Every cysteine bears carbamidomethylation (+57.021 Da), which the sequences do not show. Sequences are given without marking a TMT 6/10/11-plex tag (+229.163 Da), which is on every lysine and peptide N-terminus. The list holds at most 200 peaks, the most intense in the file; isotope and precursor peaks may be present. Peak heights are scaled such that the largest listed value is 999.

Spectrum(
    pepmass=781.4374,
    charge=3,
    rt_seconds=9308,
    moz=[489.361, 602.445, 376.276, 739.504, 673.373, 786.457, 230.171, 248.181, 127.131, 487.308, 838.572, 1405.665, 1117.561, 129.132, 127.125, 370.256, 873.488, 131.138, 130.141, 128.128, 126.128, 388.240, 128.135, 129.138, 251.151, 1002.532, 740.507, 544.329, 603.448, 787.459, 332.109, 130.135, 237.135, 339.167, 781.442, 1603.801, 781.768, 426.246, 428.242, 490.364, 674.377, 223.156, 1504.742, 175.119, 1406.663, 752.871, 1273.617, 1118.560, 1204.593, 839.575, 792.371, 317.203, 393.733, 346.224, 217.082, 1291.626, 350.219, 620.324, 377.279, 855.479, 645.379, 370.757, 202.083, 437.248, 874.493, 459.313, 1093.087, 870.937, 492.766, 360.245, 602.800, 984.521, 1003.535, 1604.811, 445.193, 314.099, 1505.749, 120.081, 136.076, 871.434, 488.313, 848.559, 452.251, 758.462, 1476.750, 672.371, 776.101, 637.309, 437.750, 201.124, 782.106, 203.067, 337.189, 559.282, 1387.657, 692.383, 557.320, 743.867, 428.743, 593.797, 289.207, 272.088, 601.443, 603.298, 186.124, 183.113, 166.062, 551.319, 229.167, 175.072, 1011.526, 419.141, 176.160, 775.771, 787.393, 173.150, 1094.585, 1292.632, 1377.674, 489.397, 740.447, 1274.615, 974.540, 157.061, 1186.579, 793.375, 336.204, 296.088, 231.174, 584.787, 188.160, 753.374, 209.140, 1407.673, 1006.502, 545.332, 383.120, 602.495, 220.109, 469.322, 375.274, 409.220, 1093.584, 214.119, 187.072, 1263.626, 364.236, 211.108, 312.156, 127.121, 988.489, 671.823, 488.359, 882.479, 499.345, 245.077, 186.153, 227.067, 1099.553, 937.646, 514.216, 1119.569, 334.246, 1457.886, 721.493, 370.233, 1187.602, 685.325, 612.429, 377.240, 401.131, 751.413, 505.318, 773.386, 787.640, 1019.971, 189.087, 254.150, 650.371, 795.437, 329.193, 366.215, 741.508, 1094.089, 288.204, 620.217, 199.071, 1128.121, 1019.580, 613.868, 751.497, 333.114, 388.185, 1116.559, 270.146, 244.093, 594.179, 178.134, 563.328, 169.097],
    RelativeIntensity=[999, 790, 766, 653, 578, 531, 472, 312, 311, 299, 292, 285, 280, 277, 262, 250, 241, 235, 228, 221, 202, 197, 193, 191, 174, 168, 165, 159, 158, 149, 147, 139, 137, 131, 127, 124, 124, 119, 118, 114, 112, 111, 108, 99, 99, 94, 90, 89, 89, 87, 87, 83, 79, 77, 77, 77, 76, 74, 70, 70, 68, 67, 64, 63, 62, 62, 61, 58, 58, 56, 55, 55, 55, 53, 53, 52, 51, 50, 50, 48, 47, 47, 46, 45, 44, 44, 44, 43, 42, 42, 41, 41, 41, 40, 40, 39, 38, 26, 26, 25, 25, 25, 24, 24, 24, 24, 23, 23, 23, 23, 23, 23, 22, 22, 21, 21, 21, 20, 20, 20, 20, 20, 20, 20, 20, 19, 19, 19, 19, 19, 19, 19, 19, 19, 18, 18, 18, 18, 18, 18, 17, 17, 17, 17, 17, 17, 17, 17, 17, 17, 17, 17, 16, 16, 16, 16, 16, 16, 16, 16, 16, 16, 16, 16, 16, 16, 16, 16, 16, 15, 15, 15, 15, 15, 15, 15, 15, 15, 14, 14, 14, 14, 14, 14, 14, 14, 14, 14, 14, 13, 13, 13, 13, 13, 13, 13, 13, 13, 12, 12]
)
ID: SAVGELSEDSSNVVHLIK (0.99)
Theoretical neutral mass: 2341.2895 Da
Mass error: +0.4 ppm
Bonds covered: 17 of 17
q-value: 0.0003
Organism: Homo sapiens
Neutral mass: 2341.290 Da
Order not shown by the fragments: none
Fragment ions:
y2: 489.361
y3: 602.445
y1: 376.276
y4: 739.504
b5: 673.373
b6: 786.457
intact tag: 230.171
reporter: 127.131
b3: 487.308
y5: 838.572
b12: 1405.665
b9: 1117.561
reporter: 129.132
reporter: 127.125
y4++: 370.256
b7: 873.488
reporter: 131.138
reporter: 130.141
reporter: 128.128
reporter: 126.128
b2: 388.240
reporter: 128.135
reporter: 129.138
internal HL: 251.151
b8: 1002.532
y4 13C: 740.507
b4: 544.329
b6 13C: 787.459
internal SED: 332.109
reporter: 130.135
internal VH: 237.135
p+++: 781.442
b14: 1603.801
y2 13C: 490.364
b5 13C: 674.377
internal HL-CO: 223.156
b13: 1504.742
b12 13C: 1406.663
b11-H2O: 1273.617
b9 13C: 1118.560
b10: 1204.593
y5 13C: 839.575
b1: 317.203
internal SE: 217.082
b11: 1291.626
internal VHL: 350.219
y1 13C: 377.279
b7-H2O: 855.479
a5: 645.379
y4++ 13C: 370.757
internal SN: 202.083
b7 13C: 874.493
a3: 459.313
b15++: 870.937
a2: 360.245
b8-H2O: 984.521
b8 13C: 1003.535
b14 13C: 1604.811
internal LSED: 445.193
internal SED-H2O: 314.099
b13 13C: 1505.749
b15++ 13C: 871.434
b3 13C: 488.313
a6: 758.462
a13: 1476.750
internal LS: 201.124
internal DS: 203.067
b12-H2O: 1387.657
a1: 289.207
internal NV-CO: 186.124
internal LS-H2O: 183.113
internal SS: 175.072
internal SEDS: 419.141
b11 13C: 1292.632
a12: 1377.674
b11-H2O 13C: 1274.615
a8: 974.540
internal SS-H2O: 157.061
b10-H2O: 1186.579
internal VVH: 336.204
intact tag 13C: 231.174
internal VH-CO: 209.140
b12 13C2: 1407.673
b4 13C: 545.332
y6++: 469.322
internal NV: 214.119
internal GE: 187.072
a11: 1263.626
internal HLI: 364.236
reporter: 127.121
internal ED: 245.077
internal ED-H2O: 227.067
b9-H2O: 1099.553
y6: 937.646
b9 13C2: 1119.569
y4-H2O: 721.493
b2-H2O: 370.233
internal SE-CO: 189.087
y4 13C2: 741.508
internal SE-H2O: 199.071
internal SED 13C: 333.114
internal SSNV: 388.185

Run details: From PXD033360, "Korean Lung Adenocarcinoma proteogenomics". The sample was obtained from Homo sapiens. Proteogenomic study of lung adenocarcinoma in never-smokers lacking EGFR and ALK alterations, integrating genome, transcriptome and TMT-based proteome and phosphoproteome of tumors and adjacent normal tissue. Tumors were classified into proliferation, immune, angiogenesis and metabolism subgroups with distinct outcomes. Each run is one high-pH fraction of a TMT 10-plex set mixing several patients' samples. Cryo-pulverized tissue lysed in 8 M urea, reduced, alkylated, LysC/trypsin digested, TMT 10-plex labelled, high-pH reversed-phase fractionated (24 fractions), nanoLC C18 50 cm, 180 min gradient, Q Exactive DDA HCD. Conditions of this sample: material: lung tissue; clinical group: never-smoker lung adenocarcinoma without EGFR or ALK alteration; extract: tryptic peptides, high-pH reversed-phase fraction, global proteome; fraction: 14. Cleaved with trypsin. Spectra from Q Exactive, fragmentation method HCD.